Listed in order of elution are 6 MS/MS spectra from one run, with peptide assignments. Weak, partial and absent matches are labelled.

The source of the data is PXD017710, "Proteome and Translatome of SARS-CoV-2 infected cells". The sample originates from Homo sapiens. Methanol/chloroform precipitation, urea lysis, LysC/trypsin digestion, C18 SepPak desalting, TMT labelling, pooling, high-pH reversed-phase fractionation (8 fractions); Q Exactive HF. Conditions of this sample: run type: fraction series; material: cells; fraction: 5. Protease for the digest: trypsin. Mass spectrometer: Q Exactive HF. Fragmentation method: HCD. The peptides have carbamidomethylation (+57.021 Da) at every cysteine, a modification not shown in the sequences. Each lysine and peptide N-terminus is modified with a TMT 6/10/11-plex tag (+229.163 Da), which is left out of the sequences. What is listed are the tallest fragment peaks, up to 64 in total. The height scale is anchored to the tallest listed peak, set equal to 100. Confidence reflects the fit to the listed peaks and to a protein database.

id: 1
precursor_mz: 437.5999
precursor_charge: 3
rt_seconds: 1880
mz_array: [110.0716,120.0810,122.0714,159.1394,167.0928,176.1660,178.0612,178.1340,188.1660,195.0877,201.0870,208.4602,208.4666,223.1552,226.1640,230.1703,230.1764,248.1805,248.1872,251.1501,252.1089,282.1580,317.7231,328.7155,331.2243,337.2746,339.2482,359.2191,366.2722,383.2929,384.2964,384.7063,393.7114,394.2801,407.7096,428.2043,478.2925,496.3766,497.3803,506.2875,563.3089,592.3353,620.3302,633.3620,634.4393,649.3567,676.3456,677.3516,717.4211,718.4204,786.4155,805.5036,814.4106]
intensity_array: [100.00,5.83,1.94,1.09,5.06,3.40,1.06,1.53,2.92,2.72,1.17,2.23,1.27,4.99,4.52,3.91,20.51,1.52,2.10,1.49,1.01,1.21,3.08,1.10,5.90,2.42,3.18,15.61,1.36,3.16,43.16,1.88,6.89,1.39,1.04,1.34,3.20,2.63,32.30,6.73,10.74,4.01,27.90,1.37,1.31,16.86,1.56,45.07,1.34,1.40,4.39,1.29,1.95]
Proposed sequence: unknown
Precursor neutral mass: 1309.778 Da

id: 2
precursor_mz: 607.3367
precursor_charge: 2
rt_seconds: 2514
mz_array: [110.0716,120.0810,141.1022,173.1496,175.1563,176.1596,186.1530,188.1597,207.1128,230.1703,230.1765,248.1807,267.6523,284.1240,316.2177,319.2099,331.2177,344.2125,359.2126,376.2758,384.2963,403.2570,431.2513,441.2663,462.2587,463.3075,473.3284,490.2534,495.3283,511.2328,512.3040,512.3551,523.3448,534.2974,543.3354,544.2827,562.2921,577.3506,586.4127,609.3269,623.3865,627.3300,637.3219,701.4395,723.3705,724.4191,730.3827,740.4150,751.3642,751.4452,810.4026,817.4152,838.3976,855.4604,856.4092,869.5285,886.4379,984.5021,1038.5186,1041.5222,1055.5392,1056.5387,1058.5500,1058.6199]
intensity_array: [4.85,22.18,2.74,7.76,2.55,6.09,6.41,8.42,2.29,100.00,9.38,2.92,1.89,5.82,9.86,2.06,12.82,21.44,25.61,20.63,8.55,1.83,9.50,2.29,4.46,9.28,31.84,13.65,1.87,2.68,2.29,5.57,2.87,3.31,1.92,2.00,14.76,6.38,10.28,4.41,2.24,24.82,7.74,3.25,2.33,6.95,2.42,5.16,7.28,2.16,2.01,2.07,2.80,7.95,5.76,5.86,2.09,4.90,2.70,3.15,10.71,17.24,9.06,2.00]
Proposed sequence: no confident match
Precursor neutral mass: 1212.659 Da
Part of the spectrum fits: NPADLPK, 2+, precursor 606.87. Ions: 376.2758 is y1 | 441.2663 is b2 | 473.3284 is y2 | 512.3040 is b3 | 586.4127 is y3 | 627.3300 is b4 | 701.4395 is y4 | 740.4150 is b5 | 869.5285 is y6

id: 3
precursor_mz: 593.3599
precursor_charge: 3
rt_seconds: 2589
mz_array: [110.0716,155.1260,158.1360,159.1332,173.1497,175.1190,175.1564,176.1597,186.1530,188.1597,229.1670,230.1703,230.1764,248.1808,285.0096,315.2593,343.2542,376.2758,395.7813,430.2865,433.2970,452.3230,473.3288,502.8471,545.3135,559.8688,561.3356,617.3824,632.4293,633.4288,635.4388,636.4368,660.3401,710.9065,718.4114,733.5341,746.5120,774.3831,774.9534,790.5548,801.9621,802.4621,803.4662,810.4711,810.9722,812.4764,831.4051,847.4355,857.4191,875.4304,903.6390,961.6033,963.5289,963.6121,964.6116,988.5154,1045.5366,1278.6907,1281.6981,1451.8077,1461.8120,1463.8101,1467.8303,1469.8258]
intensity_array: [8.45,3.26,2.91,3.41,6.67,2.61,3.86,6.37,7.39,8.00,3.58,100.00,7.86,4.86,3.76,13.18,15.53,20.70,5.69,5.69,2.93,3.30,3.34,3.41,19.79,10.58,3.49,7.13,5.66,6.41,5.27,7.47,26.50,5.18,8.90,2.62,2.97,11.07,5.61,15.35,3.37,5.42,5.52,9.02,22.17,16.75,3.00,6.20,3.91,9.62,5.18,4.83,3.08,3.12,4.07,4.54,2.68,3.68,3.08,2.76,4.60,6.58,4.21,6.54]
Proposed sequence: unassigned
Precursor neutral mass: 1777.058 Da

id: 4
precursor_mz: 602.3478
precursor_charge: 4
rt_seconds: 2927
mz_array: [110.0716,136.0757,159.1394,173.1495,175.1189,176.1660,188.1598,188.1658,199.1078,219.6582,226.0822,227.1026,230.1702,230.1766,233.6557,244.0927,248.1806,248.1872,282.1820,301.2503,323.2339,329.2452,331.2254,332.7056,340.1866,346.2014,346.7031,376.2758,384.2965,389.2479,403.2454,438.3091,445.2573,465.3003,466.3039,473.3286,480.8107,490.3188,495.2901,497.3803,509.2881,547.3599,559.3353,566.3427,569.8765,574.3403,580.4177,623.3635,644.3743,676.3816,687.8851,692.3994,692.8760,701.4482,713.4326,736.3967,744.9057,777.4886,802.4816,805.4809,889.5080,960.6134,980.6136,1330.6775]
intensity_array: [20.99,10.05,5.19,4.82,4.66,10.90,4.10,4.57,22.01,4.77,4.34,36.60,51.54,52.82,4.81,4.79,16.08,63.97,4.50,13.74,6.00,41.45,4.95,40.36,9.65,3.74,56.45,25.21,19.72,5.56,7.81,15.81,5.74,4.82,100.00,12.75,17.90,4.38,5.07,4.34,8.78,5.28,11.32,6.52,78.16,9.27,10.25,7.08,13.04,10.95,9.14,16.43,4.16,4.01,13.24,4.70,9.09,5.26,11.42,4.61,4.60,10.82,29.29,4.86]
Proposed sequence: no reliable match
Precursor neutral mass: 2405.362 Da

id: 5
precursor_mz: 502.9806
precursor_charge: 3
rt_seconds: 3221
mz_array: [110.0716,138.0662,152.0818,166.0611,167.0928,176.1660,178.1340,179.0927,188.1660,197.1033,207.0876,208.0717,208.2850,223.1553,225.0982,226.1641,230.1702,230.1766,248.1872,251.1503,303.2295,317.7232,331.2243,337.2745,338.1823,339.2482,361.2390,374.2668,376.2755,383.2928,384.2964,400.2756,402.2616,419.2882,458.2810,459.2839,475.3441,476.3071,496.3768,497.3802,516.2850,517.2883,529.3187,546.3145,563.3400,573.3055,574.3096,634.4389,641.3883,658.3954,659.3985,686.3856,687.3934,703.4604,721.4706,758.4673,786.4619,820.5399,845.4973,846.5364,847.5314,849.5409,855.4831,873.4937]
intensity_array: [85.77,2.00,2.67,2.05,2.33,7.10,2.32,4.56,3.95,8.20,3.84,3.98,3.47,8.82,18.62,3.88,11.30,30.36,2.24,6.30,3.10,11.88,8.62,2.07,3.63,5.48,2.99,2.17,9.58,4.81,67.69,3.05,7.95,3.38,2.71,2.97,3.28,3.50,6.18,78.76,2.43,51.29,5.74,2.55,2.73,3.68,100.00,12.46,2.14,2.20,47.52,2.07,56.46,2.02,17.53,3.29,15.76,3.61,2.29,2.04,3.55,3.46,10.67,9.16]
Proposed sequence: no reliable match
Precursor neutral mass: 1505.920 Da

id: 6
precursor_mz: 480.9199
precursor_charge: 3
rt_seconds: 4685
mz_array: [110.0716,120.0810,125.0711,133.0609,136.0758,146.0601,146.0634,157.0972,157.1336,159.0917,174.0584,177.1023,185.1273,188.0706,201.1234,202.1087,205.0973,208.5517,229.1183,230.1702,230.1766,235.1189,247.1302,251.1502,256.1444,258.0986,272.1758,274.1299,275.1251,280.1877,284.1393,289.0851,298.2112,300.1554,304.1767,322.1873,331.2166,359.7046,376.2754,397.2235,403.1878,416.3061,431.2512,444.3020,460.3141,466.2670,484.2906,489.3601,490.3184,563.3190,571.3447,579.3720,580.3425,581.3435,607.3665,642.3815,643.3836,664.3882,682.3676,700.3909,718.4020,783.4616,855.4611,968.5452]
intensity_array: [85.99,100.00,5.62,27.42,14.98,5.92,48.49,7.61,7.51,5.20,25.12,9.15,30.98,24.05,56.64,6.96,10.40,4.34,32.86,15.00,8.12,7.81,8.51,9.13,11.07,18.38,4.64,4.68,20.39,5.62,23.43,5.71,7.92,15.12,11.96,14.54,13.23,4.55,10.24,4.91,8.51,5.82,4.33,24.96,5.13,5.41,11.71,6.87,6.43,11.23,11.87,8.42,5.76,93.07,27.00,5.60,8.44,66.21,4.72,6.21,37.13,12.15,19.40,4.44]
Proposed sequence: unidentified
Precursor neutral mass: 1439.738 Da